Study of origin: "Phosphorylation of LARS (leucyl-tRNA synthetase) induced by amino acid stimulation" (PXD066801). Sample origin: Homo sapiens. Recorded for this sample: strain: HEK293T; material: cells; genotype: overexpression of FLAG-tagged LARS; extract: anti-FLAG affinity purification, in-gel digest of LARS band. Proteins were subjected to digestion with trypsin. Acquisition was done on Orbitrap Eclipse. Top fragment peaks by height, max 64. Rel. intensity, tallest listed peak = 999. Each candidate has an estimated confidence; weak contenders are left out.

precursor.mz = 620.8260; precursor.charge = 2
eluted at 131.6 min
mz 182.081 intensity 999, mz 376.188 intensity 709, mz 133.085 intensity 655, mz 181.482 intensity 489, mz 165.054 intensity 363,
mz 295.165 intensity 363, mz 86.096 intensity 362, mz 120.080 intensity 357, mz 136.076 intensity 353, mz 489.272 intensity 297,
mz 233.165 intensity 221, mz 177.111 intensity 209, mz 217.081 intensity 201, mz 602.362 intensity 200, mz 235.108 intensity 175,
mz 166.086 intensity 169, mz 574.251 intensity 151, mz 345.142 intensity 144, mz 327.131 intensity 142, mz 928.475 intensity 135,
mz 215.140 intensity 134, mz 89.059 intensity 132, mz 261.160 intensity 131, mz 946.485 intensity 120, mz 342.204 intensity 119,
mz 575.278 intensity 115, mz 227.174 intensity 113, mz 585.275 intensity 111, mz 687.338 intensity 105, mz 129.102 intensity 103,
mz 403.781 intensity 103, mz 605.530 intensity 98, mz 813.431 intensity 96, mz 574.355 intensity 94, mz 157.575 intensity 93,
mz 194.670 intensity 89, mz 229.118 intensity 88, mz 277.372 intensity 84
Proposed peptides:
1. LFDLIQSELY (firm, 99%)
Error: -1.0 ppm
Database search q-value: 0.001
Observed mass: 1239.637 Da
Termini: one end was not made by the enzyme
Order not fixed by the main ion series: L1-F2, Q6-E8
Assignments: 182.081 -> y1+; 295.165 -> y2+; 261.160 -> b2+; 376.188 -> b3+; 489.272 -> b4+; 602.362 -> b5+; 946.485 -> b8+; 928.475 -> b8-H2O+; 233.165 -> a2+; 217.081 -> int SE; 227.174 -> int LI; 229.118 -> int DL; 327.131 -> int QSE-H2O; 342.204 -> int DLI; 345.142 -> int QSE; 86.096 -> imm(L/I); 120.080 -> imm(F); 136.076 -> imm(Y)